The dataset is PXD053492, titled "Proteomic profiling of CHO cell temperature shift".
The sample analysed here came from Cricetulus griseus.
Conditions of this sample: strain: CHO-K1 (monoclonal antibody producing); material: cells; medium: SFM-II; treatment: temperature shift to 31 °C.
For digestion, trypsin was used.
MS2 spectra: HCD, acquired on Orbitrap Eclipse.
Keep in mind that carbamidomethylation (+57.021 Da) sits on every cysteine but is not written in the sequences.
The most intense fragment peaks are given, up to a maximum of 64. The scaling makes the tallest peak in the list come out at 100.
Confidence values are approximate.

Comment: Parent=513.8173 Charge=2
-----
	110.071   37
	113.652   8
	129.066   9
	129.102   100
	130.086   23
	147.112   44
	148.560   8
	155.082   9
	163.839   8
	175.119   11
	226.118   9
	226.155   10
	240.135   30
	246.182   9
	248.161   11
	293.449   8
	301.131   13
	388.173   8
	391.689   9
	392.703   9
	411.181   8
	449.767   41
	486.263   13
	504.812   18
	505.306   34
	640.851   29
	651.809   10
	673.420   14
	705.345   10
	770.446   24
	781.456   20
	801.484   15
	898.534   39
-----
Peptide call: KPQVVAGTVK
Certainty: confident
Molecular formula: C46H83N13O13 | Calculated monoisotopic mass: 1025.6233 Da | Mass error: -3.2 ppm | Intensity explained: 59% | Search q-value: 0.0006 | Precursor neutral mass: 1025.620 Da | Order not fixed by the main ion series: V4-T8
Peaks accounted for:
- 129.066: internal AG
- 129.102: y1-H2O+
- 130.086: y1-NH3+
- 147.112: y1+
- 226.118: internal PQ
- 226.155: b2+
- 246.182: y2+
- 449.767: y9++
- 504.812: parent-H2O++
- 505.306: parent-NH3++
- 673.420: y7+
- 781.456: b8+
- 801.484: y8+
- 898.534: y9+